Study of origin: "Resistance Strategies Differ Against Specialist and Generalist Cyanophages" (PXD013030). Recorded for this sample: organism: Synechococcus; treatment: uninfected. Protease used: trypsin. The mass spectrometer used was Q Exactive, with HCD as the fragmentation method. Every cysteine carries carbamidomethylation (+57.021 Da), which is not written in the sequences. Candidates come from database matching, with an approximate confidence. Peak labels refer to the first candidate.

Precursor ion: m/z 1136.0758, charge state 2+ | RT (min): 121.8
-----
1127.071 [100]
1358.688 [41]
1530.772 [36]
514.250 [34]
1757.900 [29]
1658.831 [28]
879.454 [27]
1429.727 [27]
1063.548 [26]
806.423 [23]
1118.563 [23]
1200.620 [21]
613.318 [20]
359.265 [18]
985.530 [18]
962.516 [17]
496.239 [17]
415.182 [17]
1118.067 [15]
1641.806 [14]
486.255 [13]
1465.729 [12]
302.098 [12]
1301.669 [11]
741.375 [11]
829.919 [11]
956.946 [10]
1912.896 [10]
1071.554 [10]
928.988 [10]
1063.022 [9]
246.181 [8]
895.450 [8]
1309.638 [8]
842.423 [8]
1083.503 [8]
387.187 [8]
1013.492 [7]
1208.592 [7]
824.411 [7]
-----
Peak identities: 246.181 y(2) | 359.265 y(3) | 806.423 y(8) | 962.516 y(10) | 1200.620 y(12) | 1301.669 y(13) | 1358.688 y(14) | 1429.727 y(15) | 1530.772 y(16) | 1658.831 y(17) | 829.919 y(17)^2 | 1757.900 y(18) | 879.454 y(18)^2 | 928.988 y(19)^2 | 985.530 y(20)^2 | 1071.554 y(22)^2 | 302.098 b(3) | 415.182 b(4) | 514.250 b(5) | 613.318 b(6) | 741.375 b(7) | 842.423 b(8) | 1208.592 b(12) | 1309.638 b(13) | 1465.729 b(15) | 1912.896 b(20) | 956.946 b(20)^2 | 1013.492 b(21)^2 | 1063.022 b(22)^2 | 1641.806 y(17)-17 | 496.239 b(5)-18 | 824.411 b(8)-18 | 895.450 b(9)-18 | 387.187 a(4) | 486.255 a(5) | 1127.071 p-18^2
Peptide candidates:
  EGDLVVQTAGTHTGVSGSTDLVK (99%)
Mods: none; Elemental formula: C95H159N27O37; Monoisotopic mass: 2270.1390 Da; Mass error: -0.9 ppm; Share of listed intensity explained: 90%; Cleavages seen: 16 of 22; Precursor neutral mass: 2270.137 Da; Residues the ladder does not order: G2-D3, G14-V15, S16-D20